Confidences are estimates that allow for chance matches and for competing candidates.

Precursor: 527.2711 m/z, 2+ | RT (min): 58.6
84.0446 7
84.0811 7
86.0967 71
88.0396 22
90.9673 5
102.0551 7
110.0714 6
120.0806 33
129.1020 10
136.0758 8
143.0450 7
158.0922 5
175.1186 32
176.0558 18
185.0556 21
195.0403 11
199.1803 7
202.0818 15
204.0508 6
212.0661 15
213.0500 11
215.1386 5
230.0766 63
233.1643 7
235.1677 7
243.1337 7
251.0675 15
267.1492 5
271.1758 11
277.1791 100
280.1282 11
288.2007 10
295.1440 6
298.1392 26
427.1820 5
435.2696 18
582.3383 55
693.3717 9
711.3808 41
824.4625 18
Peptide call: DNLEFFLR (99%)
Mods: none
Chemical formula: C49H72N12O14
Theoretical neutral mass: 1052.5291 Da
Matched intensity: 63%
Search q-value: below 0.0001
Precursor neutral mass: 1052.528 Da
Assigned peaks:
imm E-H2O 84.04
imm L/I 86.10
a1 88.04
imm E 102.06
imm F 120.08
y1-NH3 158.09
y1 175.12
a2 202.08
b2-H2O 212.07
b2-NH3 213.05
int. LE-CO 215.14
b2 230.08
int. LE 243.13
int. FF-CO 267.15
y2-NH3 271.18
y2 288.20
int. FF 295.14
y3 435.27
y4 582.34
y5-H2O 693.37
y5 711.38
y6 824.46

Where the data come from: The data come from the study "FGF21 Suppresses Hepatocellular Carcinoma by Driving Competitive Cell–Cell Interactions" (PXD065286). Sample species: Canis lupus familiaris. Conditions of this sample: strain: MDCK; material: cells; genotype: FLAG-tagged ASK1 stable expression with tetracycline-inducible Scrib shRNA; extract: biotin switch, anti-FLAG immunoprecipitation of ASK1, trypsin digest. Proteins were proteolysed with trypsin. Which instrument? Q Exactive.